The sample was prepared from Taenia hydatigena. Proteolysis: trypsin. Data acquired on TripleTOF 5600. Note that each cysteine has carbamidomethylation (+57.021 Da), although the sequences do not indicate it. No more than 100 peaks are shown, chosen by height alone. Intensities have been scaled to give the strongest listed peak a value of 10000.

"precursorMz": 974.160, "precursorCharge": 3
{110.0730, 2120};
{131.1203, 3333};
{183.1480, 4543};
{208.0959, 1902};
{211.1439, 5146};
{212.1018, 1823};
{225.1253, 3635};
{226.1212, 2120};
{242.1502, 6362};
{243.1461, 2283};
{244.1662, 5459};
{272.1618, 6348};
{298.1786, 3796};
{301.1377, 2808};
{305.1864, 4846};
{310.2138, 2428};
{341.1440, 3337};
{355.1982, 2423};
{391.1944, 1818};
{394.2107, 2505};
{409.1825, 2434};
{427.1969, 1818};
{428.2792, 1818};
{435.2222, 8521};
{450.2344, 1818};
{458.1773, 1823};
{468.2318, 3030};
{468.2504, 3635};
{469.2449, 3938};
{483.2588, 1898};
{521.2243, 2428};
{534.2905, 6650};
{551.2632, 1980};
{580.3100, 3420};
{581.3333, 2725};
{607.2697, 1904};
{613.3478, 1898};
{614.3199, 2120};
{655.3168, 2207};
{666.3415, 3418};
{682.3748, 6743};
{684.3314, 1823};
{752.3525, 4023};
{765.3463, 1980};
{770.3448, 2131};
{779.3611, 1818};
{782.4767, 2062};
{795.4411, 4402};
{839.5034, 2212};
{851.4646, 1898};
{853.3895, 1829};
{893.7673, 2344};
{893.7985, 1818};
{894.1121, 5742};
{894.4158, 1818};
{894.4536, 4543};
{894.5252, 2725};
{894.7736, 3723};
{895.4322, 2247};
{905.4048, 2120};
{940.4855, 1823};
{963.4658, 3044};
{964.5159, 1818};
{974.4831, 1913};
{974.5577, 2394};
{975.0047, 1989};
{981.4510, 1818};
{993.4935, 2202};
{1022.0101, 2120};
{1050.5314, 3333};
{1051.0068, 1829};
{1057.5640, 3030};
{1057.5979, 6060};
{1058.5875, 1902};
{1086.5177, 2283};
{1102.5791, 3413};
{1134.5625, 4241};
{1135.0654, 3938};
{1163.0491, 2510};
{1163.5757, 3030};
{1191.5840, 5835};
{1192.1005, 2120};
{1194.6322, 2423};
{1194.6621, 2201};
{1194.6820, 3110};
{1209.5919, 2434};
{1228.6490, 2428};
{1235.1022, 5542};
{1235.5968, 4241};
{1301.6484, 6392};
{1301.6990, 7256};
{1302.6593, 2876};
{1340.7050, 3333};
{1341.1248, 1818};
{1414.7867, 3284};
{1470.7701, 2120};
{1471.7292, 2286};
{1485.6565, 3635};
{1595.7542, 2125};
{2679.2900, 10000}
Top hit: LQPLSGGPAGDTGALDFEHYVLTIYGTK
ID confidence: firm
Alternatives: -
Modified residues: none | Molecular formula: C133H202N32O42 | Calculated monoisotopic mass: 2919.4654 Da | Matched intensity: 34% | Cleavages seen: 15 of 27 | Neutral mass: 2919.458 Da | Residues the ladder does not order: L1-Q2, P3-L4, P8-A9, T12-D16, F17-E18, V21-L22, G26-K28
Annotation: 305.19 -> y3, 468.25 -> y4, 581.33 -> y5, 682.37 -> y6, 894.53 -> y8, 1057.60 -> y9, 1194.66 -> y10, 1470.77 -> y12, 1022.01 -> y18^2, 1050.53 -> y19^2, 1134.56 -> y21^2, 1191.58 -> y23^2, 1235.10 -> y24^2, 2679.29 -> y26, 242.15 -> b2, 993.49 -> b11, 450.23 -> y4-18, 225.13 -> b2-17, 212.10 -> internal GGP, 226.12 -> internal GPA, 298.18 -> internal PLS, 341.14 -> internal PAGD, 355.20 -> internal PLSG, 435.22 -> internal TIYG, 110.07 -> immonium H, 1135.07 -> y21^2 13C, 1235.60 -> y24^2 13C